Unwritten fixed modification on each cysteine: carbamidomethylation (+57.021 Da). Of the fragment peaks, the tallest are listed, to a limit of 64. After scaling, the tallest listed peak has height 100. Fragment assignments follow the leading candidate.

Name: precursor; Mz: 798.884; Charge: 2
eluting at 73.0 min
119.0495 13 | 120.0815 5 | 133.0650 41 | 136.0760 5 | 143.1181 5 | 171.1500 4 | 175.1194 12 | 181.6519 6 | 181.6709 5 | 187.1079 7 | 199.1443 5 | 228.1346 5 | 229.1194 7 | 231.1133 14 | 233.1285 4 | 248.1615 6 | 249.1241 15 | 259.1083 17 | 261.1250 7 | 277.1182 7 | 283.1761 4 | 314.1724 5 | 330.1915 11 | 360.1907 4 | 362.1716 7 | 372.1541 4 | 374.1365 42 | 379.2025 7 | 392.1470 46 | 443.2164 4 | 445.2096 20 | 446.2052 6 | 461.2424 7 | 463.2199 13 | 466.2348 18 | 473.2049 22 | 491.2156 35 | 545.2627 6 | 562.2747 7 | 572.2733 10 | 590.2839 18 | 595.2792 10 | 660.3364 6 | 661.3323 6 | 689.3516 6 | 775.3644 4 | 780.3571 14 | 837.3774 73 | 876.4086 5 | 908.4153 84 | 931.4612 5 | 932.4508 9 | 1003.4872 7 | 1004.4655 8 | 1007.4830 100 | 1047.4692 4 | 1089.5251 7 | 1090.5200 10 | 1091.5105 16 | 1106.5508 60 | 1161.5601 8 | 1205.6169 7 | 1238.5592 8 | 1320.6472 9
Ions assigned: 248.1615 [y2]; 379.2025 [y3]; 466.2348 [y4]; 595.2792 [y5]; 780.3571 [y7]; 837.3774 [y8]; 908.4153 [y9]; 1007.4830 [y10]; 1106.5508 [y11]; 1205.6169 [y12]; 1320.6472 [y13]; 277.1182 [b2]; 392.1470 [b3]; 491.2156 [b4]; 590.2839 [b5]; 689.3516 [b6]; 362.1716 [y3-NH3]; 446.2052 [y9-NH3^2]; 1089.5251 [y11-NH3]; 545.2627 [y11-NH3^2]; 259.1083 [b2-H2O]; 374.1365 [b3-H2O]; 473.2049 [b4-H2O]; 572.2733 [b5-H2O]; 249.1241 [a2]; 463.2199 [a4]; 171.1500 [internal VV-CO]; 199.1443 [internal VV]; 228.1346 [internal VAG]; 314.1724 [internal DVV]; 372.1541 [internal GGQE]; 461.2424 [internal FDVV]; 120.0815 [immonium F]
Ranked matches:
- EFDVVVAGGQESMTK (0.99)
PTMs: none; Molecular formula: C68H109N17O25S; Monoisotopic mass: 1595.7501 Da; Bond coverage: 11 of 14; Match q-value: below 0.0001; Protein match: Probable acetyl-CoA acetyltransferase (fadA4, P9WG69); Protein positions: 106-120; Organism: Mycobacterium tuberculosis; Residues the ladder does not order: E1-F2, G9-Q10, T14-K15

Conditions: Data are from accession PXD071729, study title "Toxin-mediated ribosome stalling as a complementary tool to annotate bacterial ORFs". Sample organism: Mycobacterium tuberculosis H37Rv. Enzyme used for proteolysis: trypsin. Mass spectrometer: Orbitrap Eclipse.